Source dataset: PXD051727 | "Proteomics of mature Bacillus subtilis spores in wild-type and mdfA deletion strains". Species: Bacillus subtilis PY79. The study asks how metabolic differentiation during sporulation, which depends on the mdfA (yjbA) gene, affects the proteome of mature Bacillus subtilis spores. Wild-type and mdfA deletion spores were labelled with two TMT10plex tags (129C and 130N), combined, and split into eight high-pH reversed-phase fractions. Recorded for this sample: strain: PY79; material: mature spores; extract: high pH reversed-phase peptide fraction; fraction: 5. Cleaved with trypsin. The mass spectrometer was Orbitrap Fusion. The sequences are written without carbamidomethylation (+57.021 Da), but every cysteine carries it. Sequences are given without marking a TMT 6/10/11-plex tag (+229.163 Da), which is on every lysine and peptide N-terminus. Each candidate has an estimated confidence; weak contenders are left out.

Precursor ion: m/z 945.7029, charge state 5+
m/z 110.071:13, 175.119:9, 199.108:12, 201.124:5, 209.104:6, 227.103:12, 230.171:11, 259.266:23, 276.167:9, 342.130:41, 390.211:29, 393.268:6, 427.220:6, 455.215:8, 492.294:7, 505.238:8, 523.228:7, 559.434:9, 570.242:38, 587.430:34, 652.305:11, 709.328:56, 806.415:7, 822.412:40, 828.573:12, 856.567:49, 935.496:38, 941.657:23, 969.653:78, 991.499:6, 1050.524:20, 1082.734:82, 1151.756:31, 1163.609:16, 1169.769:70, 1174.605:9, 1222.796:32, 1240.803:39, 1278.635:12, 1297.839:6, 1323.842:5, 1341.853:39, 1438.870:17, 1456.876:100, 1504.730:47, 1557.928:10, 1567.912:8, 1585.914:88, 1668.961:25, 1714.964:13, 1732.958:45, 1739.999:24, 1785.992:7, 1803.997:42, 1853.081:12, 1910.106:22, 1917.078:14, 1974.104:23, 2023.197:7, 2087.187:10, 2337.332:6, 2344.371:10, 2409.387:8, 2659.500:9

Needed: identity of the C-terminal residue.
Arginine, i.e. R.

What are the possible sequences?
{"KPTAILSATDEM[Oxidation]ALGIIHAAQDQGLSIPEDLDIIGFDNTR": "very strong"}

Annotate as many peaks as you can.
immonium H (110.071) | y1 (175.119) | PT internal (199.108) | LS internal (201.124) | HA internal (209.104) | PE internal (227.103) | intact tag (230.171) | y2 (276.167) | PED internal (342.130) | y3 (390.211) | b3^2+ (393.268) | SIPE internal (427.220) | IPED internal (455.215) | y4 (505.238) | a1 (559.434) | PEDLD internal (570.242) | b1 (587.430) | y5 (652.305) | y6 (709.328) | y7 (822.412) | a4 (828.573) | b4 (856.567) | y8 (935.496) | a5 (941.657) | b5 (969.653) | y9 (1050.524) | b6 (1082.734) | b7-H2O (1151.756) | y10 (1163.609) | b7 (1169.769) | b8-H2O (1222.796) | b8 (1240.803) | y11 (1278.635) | b9-H2O (1323.842) | b9 (1341.853) | b10-H2O (1438.870) | b10 (1456.876) | y13 (1504.730) | a11 (1557.928) | b11-H2O (1567.912) | b11 (1585.914) | b12-CH4SO (1668.961) | b12 (1732.958) | b13-CH4SO (1739.999) | b13-H2O (1785.992) | b13 (1803.997) | b14-CH4SO (1853.081) | b15-CH4SO (1910.106) | b14 (1917.078) | b15 (1974.104) | b16-CH4SO (2023.197) | b16 (2087.187) | b18 (2337.332) | b19-CH4SO (2344.371)

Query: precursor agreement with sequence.
Calc. m/z 945.7030, error -0.1 ppm.

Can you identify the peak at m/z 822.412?
You are looking at y7 at m/z 822.412, which corresponds to the last 7 residues (IGFDNTR), charge 1+.

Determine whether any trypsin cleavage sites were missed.
Count: 0.